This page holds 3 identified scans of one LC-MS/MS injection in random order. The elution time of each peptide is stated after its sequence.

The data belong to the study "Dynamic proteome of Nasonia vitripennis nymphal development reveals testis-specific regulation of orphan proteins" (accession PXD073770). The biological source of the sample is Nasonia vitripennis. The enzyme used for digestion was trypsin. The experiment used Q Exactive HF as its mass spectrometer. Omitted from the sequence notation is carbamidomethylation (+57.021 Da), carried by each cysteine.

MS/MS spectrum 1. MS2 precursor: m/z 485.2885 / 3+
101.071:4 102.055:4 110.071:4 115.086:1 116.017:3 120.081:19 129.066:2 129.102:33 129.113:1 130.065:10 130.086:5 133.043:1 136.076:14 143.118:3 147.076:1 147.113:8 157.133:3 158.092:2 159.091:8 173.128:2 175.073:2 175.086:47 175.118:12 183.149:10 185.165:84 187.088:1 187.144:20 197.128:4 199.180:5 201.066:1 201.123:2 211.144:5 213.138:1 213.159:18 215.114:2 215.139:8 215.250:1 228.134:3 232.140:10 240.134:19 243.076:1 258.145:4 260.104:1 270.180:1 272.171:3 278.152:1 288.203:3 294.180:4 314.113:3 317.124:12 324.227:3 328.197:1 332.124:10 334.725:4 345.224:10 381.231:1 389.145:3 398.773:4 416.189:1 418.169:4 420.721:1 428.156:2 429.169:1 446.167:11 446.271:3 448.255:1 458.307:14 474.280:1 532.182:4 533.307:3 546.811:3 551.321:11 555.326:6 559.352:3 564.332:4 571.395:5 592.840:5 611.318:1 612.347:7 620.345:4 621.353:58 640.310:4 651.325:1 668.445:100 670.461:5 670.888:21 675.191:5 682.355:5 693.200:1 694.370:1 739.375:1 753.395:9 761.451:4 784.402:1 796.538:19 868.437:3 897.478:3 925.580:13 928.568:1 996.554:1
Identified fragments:
| m/z | ion |
|---|---|
| 175.118 | y1 |
| 232.140 | y2 |
| 345.224 | y3 |
| 458.307 | y4 |
| 571.395 | y5 |
| 668.445 | y6 |
| 334.725 | y6^2 |
| 796.538 | y7 |
| 398.773 | y7^2 |
| 925.580 | y8 |
| 564.332 | y9^2 |
| 592.840 | y10^2 |
| 621.353 | y11^2 |
| 670.888 | y12^2 |
| 213.159 | b2 |
| 270.180 | b3 |
| 996.554 | b9 |
| 555.326 | b10^2 |
| 158.092 | y1-NH3 |
| 215.114 | y2-NH3 |
| 328.197 | y3-NH3 |
| 612.347 | y11-H2O^2 |
| 640.310 | b6-H2O |
| 546.811 | b10-NH3^2 |
| 185.165 | a2 |
| 183.149 | int. PI-CO |
| 211.144 | int. PI |
| 240.134 | int. EK-H2O |
| 258.145 | int. EK |
| 260.104 | int. GW[+15.9949] |
| 314.113 | int. W[+15.9949]E-H2O |
| 317.124 | int. GGW[+15.9949] |
| 324.227 | int. PII |
| 332.124 | int. W[+15.9949]E |
| 389.145 | int. GW[+15.9949]E |
| 416.189 | int. VGGW[+15.9949] |
| 446.167 | int. GGW[+15.9949]E |
| 102.055 | immonium E |
| 129.113 | immonium R |
| 159.091 | immonium W |
Matches:
1. LVGGW[+15.9949]EKPIIIGR | strong, 90%
RT (min): 60.5

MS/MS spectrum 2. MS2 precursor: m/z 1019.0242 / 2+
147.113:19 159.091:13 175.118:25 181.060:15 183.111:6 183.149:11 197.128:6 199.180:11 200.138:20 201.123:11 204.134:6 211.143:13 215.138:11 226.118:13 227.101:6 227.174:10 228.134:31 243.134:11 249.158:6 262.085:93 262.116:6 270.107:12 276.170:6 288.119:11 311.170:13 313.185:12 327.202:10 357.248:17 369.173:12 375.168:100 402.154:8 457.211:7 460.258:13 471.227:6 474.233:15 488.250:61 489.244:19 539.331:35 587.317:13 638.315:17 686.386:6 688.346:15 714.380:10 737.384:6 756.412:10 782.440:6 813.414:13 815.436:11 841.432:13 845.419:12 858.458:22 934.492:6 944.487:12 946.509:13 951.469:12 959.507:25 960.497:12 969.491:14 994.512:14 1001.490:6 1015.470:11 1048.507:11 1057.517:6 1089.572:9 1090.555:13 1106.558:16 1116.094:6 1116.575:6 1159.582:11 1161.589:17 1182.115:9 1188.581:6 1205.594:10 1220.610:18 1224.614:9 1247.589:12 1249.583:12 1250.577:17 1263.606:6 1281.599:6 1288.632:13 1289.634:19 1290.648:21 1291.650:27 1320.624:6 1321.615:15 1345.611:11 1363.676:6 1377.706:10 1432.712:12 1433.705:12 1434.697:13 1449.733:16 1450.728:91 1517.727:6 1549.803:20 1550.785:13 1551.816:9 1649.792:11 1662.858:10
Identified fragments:
| m/z | ion |
|---|---|
| 147.113 | y1 |
| 204.134 | y2 |
| 638.315 | y6 |
| 737.384 | y7 |
| 994.512 | y10 |
| 1224.614 | y12 |
| 1450.728 | y14 |
| 1549.803 | y15 |
| 1662.858 | y16 |
| 262.085 | b2 |
| 375.168 | b3 |
| 488.250 | b4 |
| 587.317 | b5 |
| 813.414 | b7 |
| 489.244 | y10-NH3^2 |
| 1432.712 | y14-H2O |
| 1433.705 | y14-NH3 |
| 311.170 | b3-CH4SO |
| 471.227 | b4-NH3 |
| 460.258 | a4 |
| 457.211 | int. VPEM |
| 1434.697 | y14-NH3+i |
Matches:
1. NM[+15.9949]IIVPEMVGSIVGVYN[+0.9840]GK | strong, 90%
RT (min): 84.8

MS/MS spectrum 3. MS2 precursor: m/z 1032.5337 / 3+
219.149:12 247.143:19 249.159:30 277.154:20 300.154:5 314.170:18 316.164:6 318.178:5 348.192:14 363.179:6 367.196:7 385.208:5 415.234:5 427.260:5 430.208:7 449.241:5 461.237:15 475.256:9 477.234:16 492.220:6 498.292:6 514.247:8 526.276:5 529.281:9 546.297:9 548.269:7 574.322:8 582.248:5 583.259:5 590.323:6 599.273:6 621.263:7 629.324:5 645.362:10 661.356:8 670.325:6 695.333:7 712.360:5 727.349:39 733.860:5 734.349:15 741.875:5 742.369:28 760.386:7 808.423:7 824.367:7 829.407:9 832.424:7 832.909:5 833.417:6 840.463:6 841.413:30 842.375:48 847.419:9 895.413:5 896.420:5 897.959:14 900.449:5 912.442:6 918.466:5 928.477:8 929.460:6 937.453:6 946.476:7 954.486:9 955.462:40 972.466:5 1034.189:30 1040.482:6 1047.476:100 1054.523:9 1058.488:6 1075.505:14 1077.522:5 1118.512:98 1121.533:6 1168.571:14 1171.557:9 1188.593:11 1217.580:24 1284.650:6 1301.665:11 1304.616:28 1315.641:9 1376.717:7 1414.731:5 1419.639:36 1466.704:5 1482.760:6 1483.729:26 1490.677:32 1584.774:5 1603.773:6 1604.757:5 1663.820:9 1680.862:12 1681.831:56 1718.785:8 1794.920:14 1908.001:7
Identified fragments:
| m/z | ion |
|---|---|
| 318.178 | y3 |
| 526.276 | y5 |
| 670.325 | y7 |
| 727.349 | y8 |
| 842.375 | y9 |
| 955.462 | y10 |
| 1054.523 | y11 |
| 1168.571 | y12 |
| 1315.641 | y13 |
| 1483.729 | y15 |
| 742.369 | y15^2 |
| 1584.774 | y16 |
| 1681.831 | y17 |
| 841.413 | y17^2 |
| 1794.920 | y18 |
| 897.959 | y18^2 |
| 1908.001 | y19 |
| 277.154 | b2 |
| 348.192 | b3 |
| 477.234 | b4 |
| 590.323 | b5 |
| 661.356 | b6 |
| 832.424 | b8 |
| 946.476 | b9 |
| 1075.505 | b10 |
| 1188.593 | b11 |
| 1301.665 | b12 |
| 824.367 | y9-H2O |
| 937.453 | y10-H2O |
| 1466.704 | y15-NH3 |
| 733.860 | y15-NH3^2 |
| 1663.820 | y17-H2O |
| 832.909 | y17-NH3^2 |
| 1058.488 | b10-NH3 |
| 1171.557 | b11-NH3 |
| 1284.650 | b12-NH3 |
| 249.159 | a2 |
| 449.241 | a4 |
| 918.466 | a9 |
| 314.170 | int. IAE |
| 316.164 | int. PAF |
| 367.196 | int. PTPA |
| 385.208 | int. AELA |
| 430.208 | int. PAFN |
| 529.281 | int. PAFNV |
| 833.417 | y17-NH3^2+i |
Matches:
1. YIAELAGNNEIILPTPAFNVIN[+0.9840]GGSHAGNK | very strong, 99%
RT (min): 82.5